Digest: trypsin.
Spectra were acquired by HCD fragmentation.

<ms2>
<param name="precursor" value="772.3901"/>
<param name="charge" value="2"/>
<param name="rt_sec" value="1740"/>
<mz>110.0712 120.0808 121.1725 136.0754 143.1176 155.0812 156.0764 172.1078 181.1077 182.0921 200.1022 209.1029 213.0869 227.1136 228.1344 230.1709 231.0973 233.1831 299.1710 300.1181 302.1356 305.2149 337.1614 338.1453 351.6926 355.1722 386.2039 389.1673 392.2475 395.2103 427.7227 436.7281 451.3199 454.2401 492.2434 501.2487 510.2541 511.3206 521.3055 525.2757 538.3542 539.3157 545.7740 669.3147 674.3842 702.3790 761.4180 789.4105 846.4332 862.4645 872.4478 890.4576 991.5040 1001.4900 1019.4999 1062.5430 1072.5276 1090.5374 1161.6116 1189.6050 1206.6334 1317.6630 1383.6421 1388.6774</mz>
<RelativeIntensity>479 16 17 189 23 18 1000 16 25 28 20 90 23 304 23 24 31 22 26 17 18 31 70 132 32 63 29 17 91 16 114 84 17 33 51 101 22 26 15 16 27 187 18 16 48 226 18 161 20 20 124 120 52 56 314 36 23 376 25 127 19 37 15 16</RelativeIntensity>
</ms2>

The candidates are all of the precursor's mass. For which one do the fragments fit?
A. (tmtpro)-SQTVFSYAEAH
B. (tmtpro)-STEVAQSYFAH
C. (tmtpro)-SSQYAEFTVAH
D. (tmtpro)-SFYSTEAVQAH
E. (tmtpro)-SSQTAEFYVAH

D fits best. Matching the b and y ions to the spectrum gives 5 for A, 5 for B, 5 for C, 14 for D and 5 for E.

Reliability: 0.99
Explained peaks: 110.0712 -> imm. H, 120.0808 -> imm. F, 136.0754 -> imm. Y, 156.0764 -> y1, 172.1078 -> internal-QA-28, 200.1022 -> internal-QA, 209.1029 -> y2-18, 213.0869 -> internal-TE-18, 227.1136 -> y2, 228.1344 -> internal-VQ, 231.0973 -> internal-TE, 299.1710 -> internal-AVQ, 302.1356 -> internal-TEA, 305.2149 -> intact tag, 337.1614 -> y3-18, 338.1453 -> y3-17, 355.1722 -> y3, 389.1673 -> internal-STEA, 392.2475 -> b1, 454.2401 -> y4, 511.3206 -> a2, 521.3055 -> b2-18, 525.2757 -> y5, 539.3157 -> b2, 674.3842 -> a3, 702.3790 -> b3, 761.4180 -> a4, 789.4105 -> b4, 862.4645 -> a5, 872.4478 -> b5-18, 890.4576 -> b5, 991.5040 -> a6, 1001.4900 -> b6-18, 1019.4999 -> b6, 1062.5430 -> a7, 1072.5276 -> b7-18, 1090.5374 -> b7, 1161.6116 -> a8, 1189.6050 -> b8, 1317.6630 -> b9